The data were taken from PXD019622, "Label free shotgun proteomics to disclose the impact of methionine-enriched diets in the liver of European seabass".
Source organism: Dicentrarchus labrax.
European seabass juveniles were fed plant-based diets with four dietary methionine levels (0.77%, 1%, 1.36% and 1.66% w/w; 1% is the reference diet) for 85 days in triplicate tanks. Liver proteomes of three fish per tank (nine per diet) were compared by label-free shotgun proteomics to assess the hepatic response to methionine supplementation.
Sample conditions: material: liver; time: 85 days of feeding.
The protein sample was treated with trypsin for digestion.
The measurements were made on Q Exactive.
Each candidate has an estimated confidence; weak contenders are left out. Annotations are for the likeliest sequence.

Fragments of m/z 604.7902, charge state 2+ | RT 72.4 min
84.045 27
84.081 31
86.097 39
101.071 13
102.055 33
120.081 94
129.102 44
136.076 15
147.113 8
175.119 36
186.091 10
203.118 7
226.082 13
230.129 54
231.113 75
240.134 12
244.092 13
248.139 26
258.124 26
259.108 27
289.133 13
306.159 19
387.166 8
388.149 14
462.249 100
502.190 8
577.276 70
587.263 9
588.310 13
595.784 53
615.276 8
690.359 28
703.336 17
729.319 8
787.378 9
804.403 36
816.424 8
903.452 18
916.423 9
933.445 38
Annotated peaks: 84.045: Imm-E-H2O | 86.097: Imm-L/I | 101.071: a1 | 102.055: Imm-E | 120.081: Imm-F | 175.119: y1 | 226.082: int. EN-H2O | 244.092: int. EN | 248.139: a2 | 258.124: b2-H2O | 259.108: b2-NH3 | 289.133: y2-NH3 | 306.159: y2 | 387.166: b3-H2O | 388.149: b3-NH3 | 462.249: y4 | 502.190: b4-NH3 | 577.276: y5 | 595.784: prec-H2O++ | 615.276: b5-NH3 | 690.359: y6 | 729.319: b6-H2O | 787.378: y7-NH3 | 804.403: y7 | 916.423: y8-NH3 | 933.445: y8
Potential peptides:
1) QFENLDGVMR (confidence 0.99)
Theoretical neutral mass: 1207.5656 Da
Share of listed intensity explained: 70%
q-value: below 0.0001
Protein match: Formimidoyltransferase-cyclodeaminase (ftcd, A0A8C4H032)
Protein positions: 388-397
Organism: Dicentrarchus labrax
Order not shown by the fragments: Q1-F2, G7-V8